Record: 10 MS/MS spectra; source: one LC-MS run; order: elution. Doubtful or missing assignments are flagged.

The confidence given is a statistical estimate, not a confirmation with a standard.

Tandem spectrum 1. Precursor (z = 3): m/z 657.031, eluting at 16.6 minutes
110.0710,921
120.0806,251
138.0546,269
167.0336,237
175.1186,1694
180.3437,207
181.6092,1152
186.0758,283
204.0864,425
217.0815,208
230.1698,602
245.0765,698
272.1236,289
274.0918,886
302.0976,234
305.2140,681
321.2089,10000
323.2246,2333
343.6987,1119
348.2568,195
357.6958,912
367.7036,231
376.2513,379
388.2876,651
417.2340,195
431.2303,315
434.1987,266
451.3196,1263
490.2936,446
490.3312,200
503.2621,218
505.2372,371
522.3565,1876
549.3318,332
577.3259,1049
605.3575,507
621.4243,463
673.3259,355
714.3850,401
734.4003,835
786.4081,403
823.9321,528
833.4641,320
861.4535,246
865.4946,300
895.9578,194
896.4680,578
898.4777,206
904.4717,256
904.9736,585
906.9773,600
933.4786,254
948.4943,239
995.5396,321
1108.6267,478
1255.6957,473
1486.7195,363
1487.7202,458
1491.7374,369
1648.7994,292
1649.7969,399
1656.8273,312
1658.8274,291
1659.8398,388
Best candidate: K(tmtpro)GDEVDGVDEVAK(tmtpro) [0.95] / (tmtpro)-KGDEVDGVDEVAK(tmtpro) [0.05]
Same sequence; the site is what is uncertain.
PTMs: a TMTpro tag on K1 and a TMTpro tag on K13 | Theoretical neutral mass: 1968.0661 Da | Share of listed intensity explained: 17% | Bonds covered: 10 of 12 | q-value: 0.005 | Protein's organism: Homo sapiens | Observed mass: 1968.071 Da | Order taken from the database: K1-G2, D9-E10
Ion assignments for the first candidate: 305.2140 tag ion | 367.7036 b4++ | 417.2340 b5++ | 451.3196 y1 | 490.3312 b2 | 503.2621 b7++ | 522.3565 y2 | 605.3575 b3 | 621.4243 y3 | 734.4003 b4 | 833.4641 b5 | 865.4946 y5 | 948.4943 b6

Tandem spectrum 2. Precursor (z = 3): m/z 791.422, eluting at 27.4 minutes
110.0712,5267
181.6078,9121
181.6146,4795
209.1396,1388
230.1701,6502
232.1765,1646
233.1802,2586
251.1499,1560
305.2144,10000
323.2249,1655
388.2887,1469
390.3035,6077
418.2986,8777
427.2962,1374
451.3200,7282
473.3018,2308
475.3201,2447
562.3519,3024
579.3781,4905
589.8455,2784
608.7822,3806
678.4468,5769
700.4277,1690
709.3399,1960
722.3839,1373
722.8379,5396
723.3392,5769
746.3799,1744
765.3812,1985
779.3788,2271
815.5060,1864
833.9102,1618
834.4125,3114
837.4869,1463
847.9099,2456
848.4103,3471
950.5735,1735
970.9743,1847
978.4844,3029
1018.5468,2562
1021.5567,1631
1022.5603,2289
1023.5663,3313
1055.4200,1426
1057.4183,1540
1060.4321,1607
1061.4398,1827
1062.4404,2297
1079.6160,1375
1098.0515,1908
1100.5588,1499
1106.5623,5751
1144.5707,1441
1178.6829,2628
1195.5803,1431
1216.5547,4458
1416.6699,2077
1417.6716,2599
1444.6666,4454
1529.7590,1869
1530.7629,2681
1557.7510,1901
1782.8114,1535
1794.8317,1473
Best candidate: unidentified
Observed mass: 2371.244 Da

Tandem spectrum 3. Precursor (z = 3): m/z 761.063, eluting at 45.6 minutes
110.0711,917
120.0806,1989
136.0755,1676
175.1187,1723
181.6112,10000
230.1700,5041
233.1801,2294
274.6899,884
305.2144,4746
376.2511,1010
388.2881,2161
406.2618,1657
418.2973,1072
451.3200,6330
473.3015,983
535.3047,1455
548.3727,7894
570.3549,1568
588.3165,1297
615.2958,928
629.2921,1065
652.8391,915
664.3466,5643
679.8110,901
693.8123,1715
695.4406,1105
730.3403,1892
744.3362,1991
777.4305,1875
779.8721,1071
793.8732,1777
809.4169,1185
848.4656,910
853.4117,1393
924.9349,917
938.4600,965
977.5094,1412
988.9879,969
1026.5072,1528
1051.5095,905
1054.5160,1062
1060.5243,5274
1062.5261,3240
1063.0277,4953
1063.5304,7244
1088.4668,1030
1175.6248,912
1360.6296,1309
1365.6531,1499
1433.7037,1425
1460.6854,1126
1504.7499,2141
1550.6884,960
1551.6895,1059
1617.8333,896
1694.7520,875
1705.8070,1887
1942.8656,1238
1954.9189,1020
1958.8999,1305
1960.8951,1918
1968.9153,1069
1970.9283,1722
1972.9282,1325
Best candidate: (tmtpro)-TEEIAEEEETVFPK(tmtpro) with a sodium ion in place of a proton (+21.982 Da) (unlocalised) [0.90]
Protein's organism: Homo sapiens | Observed mass: 2280.167 Da
Ion assignments: 120.0806 immonium F | 274.6899 y2++ | 305.2144 tag ion | 406.2618 b1 | 451.3200 y1 | 535.3047 b2 | 548.3727 y2 | 588.3165 y7++ | 652.8391 y8++ | 664.3466 b3 | 695.4406 y3 | 777.4305 b4 | 809.4169 y11++ | 848.4656 b5 | 938.4600 y13++ | 977.5094 b6 | 1175.6248 y7 | 1433.7037 y9 | 1504.7499 y10 | 1617.8333 y11

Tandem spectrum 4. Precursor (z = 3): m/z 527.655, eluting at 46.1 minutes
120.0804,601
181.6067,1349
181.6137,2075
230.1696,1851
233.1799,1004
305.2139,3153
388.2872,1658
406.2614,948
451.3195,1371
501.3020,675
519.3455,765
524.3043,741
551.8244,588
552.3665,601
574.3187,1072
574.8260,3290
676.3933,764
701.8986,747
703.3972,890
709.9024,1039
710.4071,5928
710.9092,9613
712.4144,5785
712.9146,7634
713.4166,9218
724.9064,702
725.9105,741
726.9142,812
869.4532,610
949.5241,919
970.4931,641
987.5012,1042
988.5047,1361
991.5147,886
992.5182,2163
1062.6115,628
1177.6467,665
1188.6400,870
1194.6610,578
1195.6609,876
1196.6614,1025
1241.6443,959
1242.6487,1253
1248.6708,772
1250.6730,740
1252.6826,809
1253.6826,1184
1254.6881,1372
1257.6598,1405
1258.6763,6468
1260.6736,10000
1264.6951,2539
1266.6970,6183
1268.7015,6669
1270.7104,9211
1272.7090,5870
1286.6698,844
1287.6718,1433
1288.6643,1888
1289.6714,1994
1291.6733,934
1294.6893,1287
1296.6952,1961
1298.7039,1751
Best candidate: (tmtpro)-TIIFVETK(tmtpro) and a sodium ion in place of a proton (+21.982 Da), position not fixed by the fragments [0.40]
Observed mass: 1579.943 Da
Ion assignments: 120.0804 immonium F | 305.2139 tag ion | 406.2614 b1 | 451.3195 y1 | 519.3455 b2 | 552.3665 y2 | 703.3972 y3 | 949.5241 y5 | 1062.6115 y6

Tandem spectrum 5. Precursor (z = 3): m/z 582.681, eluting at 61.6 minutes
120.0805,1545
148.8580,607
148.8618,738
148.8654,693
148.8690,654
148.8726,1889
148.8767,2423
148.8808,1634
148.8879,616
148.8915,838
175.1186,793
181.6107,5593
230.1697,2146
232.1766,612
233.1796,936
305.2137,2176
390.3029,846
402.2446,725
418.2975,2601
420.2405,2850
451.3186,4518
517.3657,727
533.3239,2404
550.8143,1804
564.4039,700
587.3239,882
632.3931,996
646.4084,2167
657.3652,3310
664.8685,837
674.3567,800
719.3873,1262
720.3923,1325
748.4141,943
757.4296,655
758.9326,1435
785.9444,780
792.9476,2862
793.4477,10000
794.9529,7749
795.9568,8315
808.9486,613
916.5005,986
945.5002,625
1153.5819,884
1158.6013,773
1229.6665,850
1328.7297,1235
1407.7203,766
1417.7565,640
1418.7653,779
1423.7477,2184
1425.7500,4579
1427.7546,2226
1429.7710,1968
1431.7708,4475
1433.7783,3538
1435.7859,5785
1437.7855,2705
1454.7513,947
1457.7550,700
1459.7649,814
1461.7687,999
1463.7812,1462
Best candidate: (tmtpro)-LVEALAAATEK(tmtpro) plus a sodium ion in place of a proton (+21.982 Da), site not determined [0.30]
Observed mass: 1745.021 Da
Ion assignments: 305.2137 tag ion | 390.3029 a1 | 418.2975 b1 | 451.3186 y1 | 517.3657 b2 | 550.8143 y8++ | 646.4084 b3 | 664.8685 y10++ | 916.5005 y6 | 1229.6665 y9 | 1328.7297 y10

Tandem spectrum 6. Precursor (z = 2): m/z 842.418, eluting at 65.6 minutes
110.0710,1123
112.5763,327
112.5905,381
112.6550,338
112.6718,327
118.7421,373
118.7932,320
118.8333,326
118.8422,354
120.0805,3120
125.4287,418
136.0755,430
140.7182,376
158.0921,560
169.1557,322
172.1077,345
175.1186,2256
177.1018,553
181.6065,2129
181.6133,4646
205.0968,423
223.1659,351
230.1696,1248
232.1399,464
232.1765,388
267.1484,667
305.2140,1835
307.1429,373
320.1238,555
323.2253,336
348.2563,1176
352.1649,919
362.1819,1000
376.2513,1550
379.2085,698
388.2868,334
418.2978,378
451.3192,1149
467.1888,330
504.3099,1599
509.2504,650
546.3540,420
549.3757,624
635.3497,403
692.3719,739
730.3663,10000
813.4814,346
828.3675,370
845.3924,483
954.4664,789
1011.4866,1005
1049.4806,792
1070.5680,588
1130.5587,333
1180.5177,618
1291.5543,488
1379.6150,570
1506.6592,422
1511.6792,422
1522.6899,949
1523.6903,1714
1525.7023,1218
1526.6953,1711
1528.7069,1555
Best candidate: (tmtpro)-AQMGFDGFFFGR [0.99]
PTMs: a TMTpro tag on the N-terminus | Theoretical neutral mass: 1682.8200 Da | Share of listed intensity explained: 54% | Bonds covered: 10 of 11 | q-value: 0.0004 | Protein's organism: Homo sapiens | Observed mass: 1682.821 Da | Order taken from the database: none
Ion assignments: 120.0805 immonium F | 158.0921 y1-NH3 | 175.1186 y1 | 177.1018 internal-GF-CO | 205.0968 internal-GF | 232.1399 y2 | 305.2140 tag ion | 320.1238 internal-GFD | 348.2563 a1 | 352.1649 internal-GFF | 362.1819 y3-NH3 | 376.2513 b1 | 379.2085 y3 | 467.1888 internal-FDGF | 504.3099 b2 | 509.2504 y4-NH3 | 635.3497 b3 | 692.3719 b4 | 730.3663 y6 | 828.3675 y7-NH3 | 845.3924 y7 | 954.4664 b6 | 1011.4866 b7 | 1049.4806 y9 | 1180.5177 y10 | 1291.5543 y11-NH3

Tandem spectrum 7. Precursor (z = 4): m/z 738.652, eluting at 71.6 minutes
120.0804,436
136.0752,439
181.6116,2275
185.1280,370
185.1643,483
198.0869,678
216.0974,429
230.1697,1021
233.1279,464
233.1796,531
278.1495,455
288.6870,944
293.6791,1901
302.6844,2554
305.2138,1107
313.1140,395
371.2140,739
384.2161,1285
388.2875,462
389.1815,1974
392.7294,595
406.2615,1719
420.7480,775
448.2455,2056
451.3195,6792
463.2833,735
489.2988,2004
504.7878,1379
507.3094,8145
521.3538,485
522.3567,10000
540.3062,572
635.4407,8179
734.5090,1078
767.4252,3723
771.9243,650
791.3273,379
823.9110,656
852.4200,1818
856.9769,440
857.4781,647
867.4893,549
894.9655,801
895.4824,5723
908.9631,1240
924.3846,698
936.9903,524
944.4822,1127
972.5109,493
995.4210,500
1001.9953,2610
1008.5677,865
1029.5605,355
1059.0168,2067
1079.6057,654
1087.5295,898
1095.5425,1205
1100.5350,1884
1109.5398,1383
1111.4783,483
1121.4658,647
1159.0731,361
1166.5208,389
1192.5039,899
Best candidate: (tmtpro)-TTPYQIAC(cam)GISQGLADNTVIAK(tmtpro), carrying a sodium ion in place of a proton (+21.982 Da) at an undetermined site [0.90]
Protein's organism: Homo sapiens | Observed mass: 2950.579 Da
Ion assignments: 136.0752 immonium Y | 185.1280 internal-IA | 198.0869 internal-SQ-H2O | 216.0974 internal-SQ | 305.2138 tag ion | 389.1815 internal-PYQ | 406.2615 b1 | 451.3195 y1 | 489.2988 b2-H2O | 507.3094 b2 | 522.3567 y2 | 635.4407 y3 | 734.5090 y4 | 767.4252 b4 | 771.9243 y12++ | 856.9769 y14++ | 857.4781 y14++ M+1 | 867.4893 a5 | 895.4824 b5 | 936.9903 y15++ | 972.5109 y16++ | 1008.5677 b6 | 1079.6057 b7

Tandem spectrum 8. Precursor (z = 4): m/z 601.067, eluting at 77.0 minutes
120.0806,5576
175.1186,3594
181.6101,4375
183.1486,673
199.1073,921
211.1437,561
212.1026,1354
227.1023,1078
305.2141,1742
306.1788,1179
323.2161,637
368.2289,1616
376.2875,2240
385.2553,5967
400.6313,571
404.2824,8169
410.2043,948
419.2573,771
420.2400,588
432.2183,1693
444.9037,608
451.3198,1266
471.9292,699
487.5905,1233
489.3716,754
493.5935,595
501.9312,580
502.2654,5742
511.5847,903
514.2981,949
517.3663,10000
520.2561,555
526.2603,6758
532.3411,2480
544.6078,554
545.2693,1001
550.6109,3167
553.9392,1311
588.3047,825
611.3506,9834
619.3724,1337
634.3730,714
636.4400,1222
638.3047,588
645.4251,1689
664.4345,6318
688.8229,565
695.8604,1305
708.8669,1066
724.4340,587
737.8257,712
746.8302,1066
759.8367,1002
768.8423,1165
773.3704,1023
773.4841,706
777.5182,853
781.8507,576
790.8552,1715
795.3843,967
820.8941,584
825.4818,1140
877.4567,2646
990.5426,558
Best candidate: (tmtpro)-VLFIC(cam)TANVTDTIPEPLR with a calcium ion in place of two protons (+37.947 Da); the site is not settled [0.90]
Protein's organism: Homo sapiens | Observed mass: 2400.239 Da
Ion assignments: 120.0806 immonium F | 175.1186 y1 | 183.1486 internal-IP-CO | 199.1073 internal-PE-CO | 211.1437 internal-IP | 227.1023 internal-PE | 305.2141 tag ion | 306.1788 y5++ | 368.2289 y3-NH3 | 376.2875 a1 | 385.2553 y3 | 404.2824 b1 | 489.3716 a2 | 514.2981 y4 | 517.3663 b2 | 611.3506 y5 | 636.4400 a3 | 664.4345 b3 | 724.4340 y6 | 777.5182 b4 | 825.4818 y7

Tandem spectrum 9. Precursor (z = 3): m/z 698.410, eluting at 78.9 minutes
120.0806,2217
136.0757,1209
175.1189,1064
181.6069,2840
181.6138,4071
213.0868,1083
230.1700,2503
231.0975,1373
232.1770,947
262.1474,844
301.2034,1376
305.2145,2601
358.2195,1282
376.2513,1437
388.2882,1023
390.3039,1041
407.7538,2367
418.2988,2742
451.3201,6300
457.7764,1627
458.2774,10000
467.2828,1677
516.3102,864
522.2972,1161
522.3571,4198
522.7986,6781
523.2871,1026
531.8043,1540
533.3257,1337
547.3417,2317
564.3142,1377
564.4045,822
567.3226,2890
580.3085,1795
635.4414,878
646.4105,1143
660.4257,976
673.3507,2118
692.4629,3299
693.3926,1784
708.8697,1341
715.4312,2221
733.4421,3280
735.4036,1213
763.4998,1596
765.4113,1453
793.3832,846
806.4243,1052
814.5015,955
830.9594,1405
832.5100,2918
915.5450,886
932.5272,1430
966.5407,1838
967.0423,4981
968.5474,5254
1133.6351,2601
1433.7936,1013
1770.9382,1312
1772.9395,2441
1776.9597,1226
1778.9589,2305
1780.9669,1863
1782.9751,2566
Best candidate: (tmtpro)-LELYAQATEALLK(tmtpro) plus a sodium ion in place of a proton (+21.982 Da), site not determined [0.40]
Observed mass: 2092.208 Da
Ion assignments: 136.0757 immonium Y | 305.2145 tag ion | 390.3039 a1 | 418.2988 b1 | 451.3201 y1 | 547.3417 b2 | 564.4045 y2 | 660.4257 b3 | 1433.7936 y10

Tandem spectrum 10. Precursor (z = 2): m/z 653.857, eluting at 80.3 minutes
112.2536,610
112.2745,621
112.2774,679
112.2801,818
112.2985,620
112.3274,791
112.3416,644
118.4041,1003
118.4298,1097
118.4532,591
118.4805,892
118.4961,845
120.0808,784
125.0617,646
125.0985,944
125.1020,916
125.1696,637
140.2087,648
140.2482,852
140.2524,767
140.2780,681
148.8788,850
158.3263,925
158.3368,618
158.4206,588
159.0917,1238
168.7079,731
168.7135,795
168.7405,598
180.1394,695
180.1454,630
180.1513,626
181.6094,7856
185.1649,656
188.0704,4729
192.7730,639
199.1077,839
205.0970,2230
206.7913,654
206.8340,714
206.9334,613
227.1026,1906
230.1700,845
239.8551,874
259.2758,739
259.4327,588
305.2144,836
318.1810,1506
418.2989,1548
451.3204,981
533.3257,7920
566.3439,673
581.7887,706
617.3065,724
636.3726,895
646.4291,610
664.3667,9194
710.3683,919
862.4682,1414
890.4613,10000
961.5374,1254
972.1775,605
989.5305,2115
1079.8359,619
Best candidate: (tmtpro)-LDMPEVLW [0.99]
PTMs: a TMTpro tag on the N-terminus | Theoretical neutral mass: 1305.6964 Da | Share of listed intensity explained: 47% | Bonds covered: 6 of 7 | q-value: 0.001 | Protein's organism: Homo sapiens | Observed mass: 1305.699 Da | Order taken from the database: P4-E5
Ion assignments: 159.0917 immonium W | 199.1077 internal-PE-CO | 205.0970 y1 | 227.1026 internal-PE | 305.2144 tag ion | 318.1810 y2 | 418.2989 b1 | 533.3257 b2 | 636.3726 a3 | 664.3667 b3 | 862.4682 a5 | 890.4613 b5 | 961.5374 a6 | 989.5305 b6

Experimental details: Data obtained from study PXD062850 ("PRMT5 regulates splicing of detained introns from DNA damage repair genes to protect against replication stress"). Derived from Homo sapiens. Urea lysis, reduction and alkylation, chloroform-methanol precipitation, LysC/trypsin digestion, TMT labelling, basic pH reversed-phase fractionation (96 concatenated to 24, 12 analysed), LC-MS/MS on Orbitrap Eclipse. Conditions of this sample: material: Merkel cell carcinoma cells. Cleavage enzyme: trypsin. Fragment spectra were generated by HCD and measured on Orbitrap Eclipse.